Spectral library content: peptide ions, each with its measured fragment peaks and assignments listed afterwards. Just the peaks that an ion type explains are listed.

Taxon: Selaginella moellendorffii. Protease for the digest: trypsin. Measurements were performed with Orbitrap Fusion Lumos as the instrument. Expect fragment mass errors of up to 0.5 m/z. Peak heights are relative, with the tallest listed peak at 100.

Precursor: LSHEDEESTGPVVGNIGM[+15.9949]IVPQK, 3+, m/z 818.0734
372.29,15 (y(3))
471.43,8 (y(4))
641.63,3 (b(12)++)
691.27,9 (b(13)++)
776.51,4 (b(15)++)
788.59,11 (y(7))
789.66,7 (y(7) isotope)
927.49,4 (b(8))
991.88,21 (b(19)++)
1041.44,100 (b(20)++)
1072.94,10 (y(10))
Confidence: confident

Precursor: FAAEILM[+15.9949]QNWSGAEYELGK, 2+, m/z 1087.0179
738.67,44 (y(6))
866.69,47 (y(8))
920.78,41 (b(8))
953.76,71 (y(9))
954.71,35 (y(9) isotope)
1139.76,72 (y(10))
1220.96,48 (b(10))
1222.04,34 (b(10) isotope)
1253.92,100 (y(11))
1254.84,45 (y(11) isotope)
1381.99,44 (y(12))
1529.06,48 (y(13))
1642.06,53 (y(14))
1643.02,49 (y(14) isotope)
1728.16,29 (b(15))
1970.20,39 (b(17))
Confidence: confident